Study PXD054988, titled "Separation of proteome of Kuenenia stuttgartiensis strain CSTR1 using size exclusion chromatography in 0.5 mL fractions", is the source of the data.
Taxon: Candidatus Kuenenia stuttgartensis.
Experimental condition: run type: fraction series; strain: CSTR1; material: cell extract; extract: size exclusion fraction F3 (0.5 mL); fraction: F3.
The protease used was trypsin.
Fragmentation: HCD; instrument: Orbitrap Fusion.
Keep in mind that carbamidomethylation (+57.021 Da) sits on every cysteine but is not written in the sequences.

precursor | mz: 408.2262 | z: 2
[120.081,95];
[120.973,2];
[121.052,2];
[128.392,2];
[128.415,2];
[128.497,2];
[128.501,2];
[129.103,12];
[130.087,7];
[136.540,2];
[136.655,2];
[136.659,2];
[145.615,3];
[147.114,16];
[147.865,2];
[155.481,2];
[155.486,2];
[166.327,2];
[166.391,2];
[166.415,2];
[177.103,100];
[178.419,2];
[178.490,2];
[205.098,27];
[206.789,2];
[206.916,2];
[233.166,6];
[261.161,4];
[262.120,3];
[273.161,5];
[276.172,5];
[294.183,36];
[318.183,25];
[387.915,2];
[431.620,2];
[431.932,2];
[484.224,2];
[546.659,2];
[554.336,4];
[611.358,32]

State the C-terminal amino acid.
Lysine, K.

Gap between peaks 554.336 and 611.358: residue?
Taking the difference yields 57.022, in agreement with glycine (G), residue mass 57.021.

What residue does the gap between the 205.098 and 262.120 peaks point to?
The two peaks differ by 57.022; this matches glycine (G), residue mass 57.021.

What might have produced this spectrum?
GFGFLFK - 90%

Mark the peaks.
120.081: imm F
129.103: y(1)-H2O
130.087: y(1)-NH3
147.114: y(1)
177.103: a(2)
205.098: b(2)
233.166: int FL-CO
261.161: int FL
262.120: b(3)
276.172: y(2)-H2O
294.183: y(2)
318.183: int GFL
554.336: y(4)
611.358: y(5)

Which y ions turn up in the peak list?
y1, y2, y4 and y5.